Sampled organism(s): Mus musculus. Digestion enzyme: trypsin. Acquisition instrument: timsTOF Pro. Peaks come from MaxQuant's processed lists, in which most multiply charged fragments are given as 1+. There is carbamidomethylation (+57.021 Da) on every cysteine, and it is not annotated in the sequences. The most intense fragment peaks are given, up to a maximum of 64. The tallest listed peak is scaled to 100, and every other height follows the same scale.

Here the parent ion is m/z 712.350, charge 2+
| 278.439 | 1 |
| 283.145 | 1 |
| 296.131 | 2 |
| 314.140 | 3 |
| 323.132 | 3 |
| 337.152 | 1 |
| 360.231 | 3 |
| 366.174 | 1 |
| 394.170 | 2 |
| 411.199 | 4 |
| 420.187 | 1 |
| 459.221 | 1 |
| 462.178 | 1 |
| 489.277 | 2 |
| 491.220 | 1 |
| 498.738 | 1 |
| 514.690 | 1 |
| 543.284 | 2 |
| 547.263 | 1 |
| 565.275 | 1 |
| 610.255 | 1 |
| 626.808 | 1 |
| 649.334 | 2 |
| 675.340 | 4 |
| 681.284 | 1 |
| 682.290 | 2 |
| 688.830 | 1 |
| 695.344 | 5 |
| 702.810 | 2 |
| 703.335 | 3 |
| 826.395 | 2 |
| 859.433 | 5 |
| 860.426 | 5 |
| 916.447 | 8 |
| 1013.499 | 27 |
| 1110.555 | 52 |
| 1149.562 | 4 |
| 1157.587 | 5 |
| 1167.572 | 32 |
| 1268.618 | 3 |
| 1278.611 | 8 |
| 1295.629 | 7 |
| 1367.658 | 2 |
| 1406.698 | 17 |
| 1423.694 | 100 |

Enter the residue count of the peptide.
Residue count: 15.

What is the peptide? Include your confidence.
GAQGPPGPSGEEGKR
Probability correct: 99%

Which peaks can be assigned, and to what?
b4-H2O (296.131), b4 (314.140), y3 (360.231), b5-NH3 (394.170), b5 (411.199), y4 (489.277), b6-NH3 (491.220), y10-NH3++ (498.738), b7-H2O (547.263), b7 (565.275), y6 (675.340), parent-H2O++ (703.335), y8 (859.433), y9 (916.447), y10 (1013.499), y11 (1110.555), y12-H2O (1149.562), y12 (1167.572), y13-NH3 (1278.611), y13 (1295.629), parent (1423.694)

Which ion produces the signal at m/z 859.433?
Assignment for m/z 859.433: y8, i.e. the last 8 residues (PSGEEGKR), charge 1+.

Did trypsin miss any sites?
Yes; the enzyme missed 1, after K14.

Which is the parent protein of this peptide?
Collagen alpha-2(I) chain (Col1a2, Q01149), residues 373 to 387.

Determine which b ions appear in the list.
b4, b5 and b7.